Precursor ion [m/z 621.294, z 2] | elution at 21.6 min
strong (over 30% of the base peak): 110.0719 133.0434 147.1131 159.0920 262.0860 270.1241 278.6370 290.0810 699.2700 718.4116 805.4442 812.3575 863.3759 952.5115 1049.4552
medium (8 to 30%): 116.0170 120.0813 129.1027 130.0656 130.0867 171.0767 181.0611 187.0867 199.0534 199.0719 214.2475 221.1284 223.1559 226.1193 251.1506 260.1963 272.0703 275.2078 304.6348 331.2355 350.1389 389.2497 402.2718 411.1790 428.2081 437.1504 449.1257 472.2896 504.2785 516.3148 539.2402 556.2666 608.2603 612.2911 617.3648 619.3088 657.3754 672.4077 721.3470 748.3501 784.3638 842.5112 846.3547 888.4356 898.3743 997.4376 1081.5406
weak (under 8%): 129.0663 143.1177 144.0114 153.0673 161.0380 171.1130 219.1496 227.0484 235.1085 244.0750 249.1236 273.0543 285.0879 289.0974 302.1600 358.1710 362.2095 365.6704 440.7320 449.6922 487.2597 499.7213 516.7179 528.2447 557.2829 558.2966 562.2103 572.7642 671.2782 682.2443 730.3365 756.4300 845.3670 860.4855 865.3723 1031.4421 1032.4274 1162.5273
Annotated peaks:
- y1, 147.1131
- y2, 260.1963
- y3, 331.2355
- y4, 402.2718
- y5, 516.3148
- y6, 617.3648
- y7, 718.4116
- y8, 805.4442
- y9, 952.5115
- b2, 290.0810
- b3, 437.1504
- y1-H2O, 129.1027
- y1-NH3, 130.0867
- b2-H2O, 272.0703
- a1, 133.0434
- a2, 262.0860
- p-H2O^2, 612.2911
- internal TNAA, 358.1710
- imm. F, 120.0813
Leading candidate: C[Carbamidomethyl]EFSTTNAAIK
ID confidence: 99%
Also possible: none
Mods: carbamidomethylation on C1; Formula: C52H84N14O19S; Calculated mass: 1240.5758 Da; Cleavages seen: 9 of 10; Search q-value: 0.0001; From protein: Saxitoxin and tetrodotoxin-binding protein 2 (LOC795897, A0A8M1QLM0); Position in protein: 86-96; Organism: Danio rerio; Precursor neutral mass: 1240.573 Da; Order not shown by the fragments: C1-E2

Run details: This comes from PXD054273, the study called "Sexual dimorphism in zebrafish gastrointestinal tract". Taxonomy: Danio rerio. Sample details: material: gastrointestinal tract. Enzyme used for proteolysis: trypsin. Instrument = Q Exactive HF; fragmentation = HCD.